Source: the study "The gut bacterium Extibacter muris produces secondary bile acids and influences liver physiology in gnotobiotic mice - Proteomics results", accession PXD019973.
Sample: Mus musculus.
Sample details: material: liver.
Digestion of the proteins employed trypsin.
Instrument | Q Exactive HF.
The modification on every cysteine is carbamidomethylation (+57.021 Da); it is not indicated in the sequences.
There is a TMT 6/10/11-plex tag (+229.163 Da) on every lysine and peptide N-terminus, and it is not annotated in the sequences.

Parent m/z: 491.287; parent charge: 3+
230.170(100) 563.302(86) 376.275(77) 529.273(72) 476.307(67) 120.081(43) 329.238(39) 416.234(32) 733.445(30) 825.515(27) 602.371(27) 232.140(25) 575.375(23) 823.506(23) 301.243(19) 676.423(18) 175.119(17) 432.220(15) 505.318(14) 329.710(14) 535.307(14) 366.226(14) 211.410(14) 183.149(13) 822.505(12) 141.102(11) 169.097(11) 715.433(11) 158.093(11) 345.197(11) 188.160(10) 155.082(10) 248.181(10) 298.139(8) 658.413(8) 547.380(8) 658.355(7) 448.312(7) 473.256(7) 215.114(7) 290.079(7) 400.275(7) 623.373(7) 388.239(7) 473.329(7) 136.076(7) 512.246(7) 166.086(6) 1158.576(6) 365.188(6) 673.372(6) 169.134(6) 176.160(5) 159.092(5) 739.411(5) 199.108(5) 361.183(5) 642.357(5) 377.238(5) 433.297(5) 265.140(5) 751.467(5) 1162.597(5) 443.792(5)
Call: VFVTGPLPAEGR
Posterior probability: 0.99
Modifications: only the fixed ones | Chemical formula: C65[13C]4H111N16[15N]O18 | Monoisotopic mass: 1470.8398 Da | Bond coverage: 11 of 11 | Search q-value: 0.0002 | Source protein: Glyoxylate reductase/hydroxypyruvate reductase (Grhpr, Q91Z53) | Order not fixed by the main ion series: none
Matched peaks: 175.119 [y1], 232.140 [y2], 361.183 [y3], 432.220 [y4], 529.273 [y5], 265.140 [y5^2], 642.357 [y6], 739.411 [y7], 329.238 [b1], 476.307 [b2], 575.375 [b3], 676.423 [b4], 733.445 [b5], 158.093 [y1-17], 215.114 [y2-17], 512.246 [y5-17], 563.302 [y11-18^2], 658.413 [b4-18], 715.433 [b5-18], 301.243 [a1], 448.312 [a2], 547.380 [a3], 141.102 [internal-PA-28], 155.082 [internal-GP], 169.097 [internal-PA], 298.139 [internal-PAE], 120.081 [imm F], 230.170 [intact tag]